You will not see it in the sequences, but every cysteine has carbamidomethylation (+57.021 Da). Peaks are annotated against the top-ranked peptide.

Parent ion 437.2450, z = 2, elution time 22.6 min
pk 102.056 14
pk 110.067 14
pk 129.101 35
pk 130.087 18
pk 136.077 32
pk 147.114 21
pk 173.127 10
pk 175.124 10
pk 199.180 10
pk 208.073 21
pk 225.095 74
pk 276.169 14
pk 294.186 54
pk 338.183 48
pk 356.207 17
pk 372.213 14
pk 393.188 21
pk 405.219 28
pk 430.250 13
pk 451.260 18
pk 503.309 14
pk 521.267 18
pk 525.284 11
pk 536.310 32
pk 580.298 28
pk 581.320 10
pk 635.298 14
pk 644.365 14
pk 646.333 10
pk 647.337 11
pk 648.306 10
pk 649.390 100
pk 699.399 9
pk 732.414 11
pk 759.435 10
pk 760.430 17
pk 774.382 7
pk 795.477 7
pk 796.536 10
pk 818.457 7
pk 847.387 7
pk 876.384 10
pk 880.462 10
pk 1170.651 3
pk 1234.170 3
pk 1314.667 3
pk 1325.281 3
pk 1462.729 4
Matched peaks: y1 +K (147.114), y2 +F (294.186), y4 +LE (536.310), y5 +L (649.390), b2 +SH (225.095), b3 +L (338.183), b4 +L (451.260), b5 +E (580.298), y1-H2O (129.101), y1-NH3 (130.087), y2-H2O (276.169), y3-H2O (405.219), imm. E (102.056)
Leading candidate: SHLLEFK
Confidence: firm
Other contenders: nothing close
Chemical formula: C41H64N10O11
Theoretical neutral mass: 872.4756 Da
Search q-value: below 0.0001
Measured neutral mass: 872.475 Da
Residues whose order the peaks leave open: S1-H2

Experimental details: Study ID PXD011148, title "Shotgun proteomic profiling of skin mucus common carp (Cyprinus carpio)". This one is from Cyprinus carpio. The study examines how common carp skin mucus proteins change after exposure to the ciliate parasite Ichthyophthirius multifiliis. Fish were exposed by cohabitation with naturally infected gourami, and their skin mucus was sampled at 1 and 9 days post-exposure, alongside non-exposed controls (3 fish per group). Recorded for this sample: material: skin mucus; treatment: Ichthyophthirius multifiliis exposure by cohabitation; time: 1 day post-exposure; group: exposed 1 day. Enzyme used for proteolysis: trypsin. Instrument for these spectra: TripleTOF 5600.